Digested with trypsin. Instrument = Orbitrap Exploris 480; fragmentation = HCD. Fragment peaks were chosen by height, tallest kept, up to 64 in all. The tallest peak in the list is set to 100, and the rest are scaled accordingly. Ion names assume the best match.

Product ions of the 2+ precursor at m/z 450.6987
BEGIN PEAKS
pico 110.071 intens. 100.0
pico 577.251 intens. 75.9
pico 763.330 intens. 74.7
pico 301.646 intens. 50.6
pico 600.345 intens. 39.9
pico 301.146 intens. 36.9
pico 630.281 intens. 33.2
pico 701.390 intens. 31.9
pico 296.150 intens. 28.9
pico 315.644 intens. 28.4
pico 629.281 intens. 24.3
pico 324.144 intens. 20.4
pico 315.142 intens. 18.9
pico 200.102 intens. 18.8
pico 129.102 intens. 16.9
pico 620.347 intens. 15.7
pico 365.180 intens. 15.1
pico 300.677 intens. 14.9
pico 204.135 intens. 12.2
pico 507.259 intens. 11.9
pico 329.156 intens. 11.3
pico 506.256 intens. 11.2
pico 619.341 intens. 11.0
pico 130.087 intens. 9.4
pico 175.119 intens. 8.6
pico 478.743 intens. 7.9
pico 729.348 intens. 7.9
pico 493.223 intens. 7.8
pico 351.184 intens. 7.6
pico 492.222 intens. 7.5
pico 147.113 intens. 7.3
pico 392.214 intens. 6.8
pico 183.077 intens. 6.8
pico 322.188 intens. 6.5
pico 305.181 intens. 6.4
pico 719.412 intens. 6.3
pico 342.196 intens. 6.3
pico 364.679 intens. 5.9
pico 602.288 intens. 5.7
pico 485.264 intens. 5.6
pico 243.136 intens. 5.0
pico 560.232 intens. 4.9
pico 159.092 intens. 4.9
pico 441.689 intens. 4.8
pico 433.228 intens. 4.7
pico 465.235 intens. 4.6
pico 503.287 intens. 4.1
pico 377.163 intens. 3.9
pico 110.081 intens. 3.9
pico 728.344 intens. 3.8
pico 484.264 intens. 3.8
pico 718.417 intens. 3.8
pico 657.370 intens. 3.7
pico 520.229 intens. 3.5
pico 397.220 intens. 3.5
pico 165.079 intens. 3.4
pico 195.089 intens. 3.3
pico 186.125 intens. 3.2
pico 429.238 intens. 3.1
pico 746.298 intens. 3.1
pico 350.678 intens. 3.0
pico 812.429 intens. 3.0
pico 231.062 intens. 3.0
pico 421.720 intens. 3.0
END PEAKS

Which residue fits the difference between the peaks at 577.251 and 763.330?
A residue mass of 186.079, that of tryptophan (W), matches the observed gap of 186.079.

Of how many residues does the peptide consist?
It has 8 residues.

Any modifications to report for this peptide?
The answer is no.

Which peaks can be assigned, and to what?
y1 at 175.12, y5 at 520.23, y6 at 577.25, y7 at 763.33, b2 at 324.14, y7-NH3 at 746.30, a2 at 296.15, precursor-H2O 2+ at 441.69, internal WGA at 315.14, H immonium at 110.07, W immonium at 159.09

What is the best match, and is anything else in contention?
{"HWGAGNCR": 0.98}
Probable co-eluting peptide: GRDYHVINSTGK, 3+, precursor 449.57. Ions: y1 at 147.11, y2 at 204.14, y3 at 305.18, b3 at 329.16, y4 at 392.21, b4 at 492.22, y5 at 506.26, y6 at 619.34, b5 at 629.28, b6 at 728.34